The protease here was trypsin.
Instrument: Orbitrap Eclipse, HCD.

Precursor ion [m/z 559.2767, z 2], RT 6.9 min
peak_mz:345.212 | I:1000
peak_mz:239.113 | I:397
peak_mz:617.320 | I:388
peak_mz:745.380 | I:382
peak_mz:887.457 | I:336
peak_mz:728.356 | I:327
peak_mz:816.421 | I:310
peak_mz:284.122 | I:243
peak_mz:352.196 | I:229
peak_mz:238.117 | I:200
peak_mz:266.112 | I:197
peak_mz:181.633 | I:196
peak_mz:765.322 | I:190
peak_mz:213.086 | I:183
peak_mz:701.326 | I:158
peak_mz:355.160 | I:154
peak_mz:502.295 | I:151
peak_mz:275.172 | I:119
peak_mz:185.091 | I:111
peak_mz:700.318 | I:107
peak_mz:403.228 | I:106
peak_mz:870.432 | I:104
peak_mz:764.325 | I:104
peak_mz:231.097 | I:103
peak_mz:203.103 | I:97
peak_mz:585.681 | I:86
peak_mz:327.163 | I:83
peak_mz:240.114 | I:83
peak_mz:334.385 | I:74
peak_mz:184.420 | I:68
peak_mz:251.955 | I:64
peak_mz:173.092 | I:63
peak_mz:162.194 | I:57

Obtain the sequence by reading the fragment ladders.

The neutral mass is 1116.539 Da for the 2+ precursor at m/z 559.2767.

Series: y; read from: C-terminus; start: water plus a proton (19.018):
y2 275.172: +256.154 = a gap that may be K + Q (this step gives no order)
y3 403.228: +128.056 = Q
y4 502.295: +99.067 = V
y5 617.320: +115.025 = D
y6 745.380: +128.060 = Q
y7 816.421: +71.041 = A
y8 887.457: +71.036 = A
What is left from the last y ion to MH+: 230.09 = a gap that may be E + T, or M + V (this step gives no order)

Sequence with mass gaps: (230.09 Da)AAQDVQ(256.154 Da).

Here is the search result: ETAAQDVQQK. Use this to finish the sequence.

ET accounts for the 230.09 gap (calc. 230.090).
QK accounts for the 256.154 gap (calc. 256.154).
Calculated mass 1116.541 Da; observed 1116.539 Da.

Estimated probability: 99%
Ions assigned: 173.092: int. TA, 203.103: a2, 213.086: b2-H2O, 231.097: b2, 275.172: y2, 284.122: b3-H2O, 355.160: b4-H2O, 403.228: y3, 502.295: y4, 617.320: y5, 728.356: y6-NH3, 745.380: y6, 816.421: y7, 870.432: y8-NH3, 887.457: y8